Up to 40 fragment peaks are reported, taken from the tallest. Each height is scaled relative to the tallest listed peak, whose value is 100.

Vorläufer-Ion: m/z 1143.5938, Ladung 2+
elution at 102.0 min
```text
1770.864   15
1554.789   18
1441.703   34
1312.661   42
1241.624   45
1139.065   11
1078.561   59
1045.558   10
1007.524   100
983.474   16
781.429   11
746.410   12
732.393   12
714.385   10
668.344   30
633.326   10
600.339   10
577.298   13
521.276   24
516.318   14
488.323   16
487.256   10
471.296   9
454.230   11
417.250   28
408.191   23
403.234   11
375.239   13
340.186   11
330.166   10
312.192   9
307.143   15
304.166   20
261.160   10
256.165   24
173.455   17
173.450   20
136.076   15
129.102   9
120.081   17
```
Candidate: VGVFLSELEAYAPEIFLTC[+57.0215]K
Match confidence: firm, 99%
Also possible: n/a
PTMs: carbamidomethylation on C19; Chemical formula: C107H164N22O31S; Monoisotopic mass: 2285.1654 Da; Matched intensity: 84%; Bond coverage: 14 of 19; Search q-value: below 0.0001; Residues the ladder does not order: V1-V3, S6-E7, P13-E14, C19-K20
Identified fragments:
mz,ion
307.14,y2 +C[+57.0215]K
408.19,y3 +T
521.28,y4 +L
668.34,y5 +F
781.43,y6 +I
1007.52,y8 +PE
1078.56,y9 +A
1241.62,y10 +Y
1312.66,y11 +A
1441.70,y12 +E
1554.79,y13 +L
1770.86,y15 +SE
256.17,b3 +VGV
403.23,b4 +F
516.32,b5 +L
732.39,b7 +SE
1045.56,b10 +LEA
714.39,b7-H2O
129.10,a2
375.24,a4
488.32,a5
261.16,FL internal
304.17,GVF internal
330.17,LSE internal
340.19,PEI internal
417.25,GVFL internal
487.26,PEIF internal
600.34,PEIFL internal
120.08,imm(F)
136.08,imm(Y)

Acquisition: Species listed for the study: Sulfurospirillum multivorans and Sulfurospirillum cavolei NBRC 109482. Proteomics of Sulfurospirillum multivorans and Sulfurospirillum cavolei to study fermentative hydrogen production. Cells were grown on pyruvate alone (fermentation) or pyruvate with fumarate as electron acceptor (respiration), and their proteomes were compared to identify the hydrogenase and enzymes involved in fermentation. Conditions of this sample: material: cells; extract: crude extract, short SDS gel cleanup. Protein digestion was performed with trypsin. Measured on Orbitrap Fusion (HCD).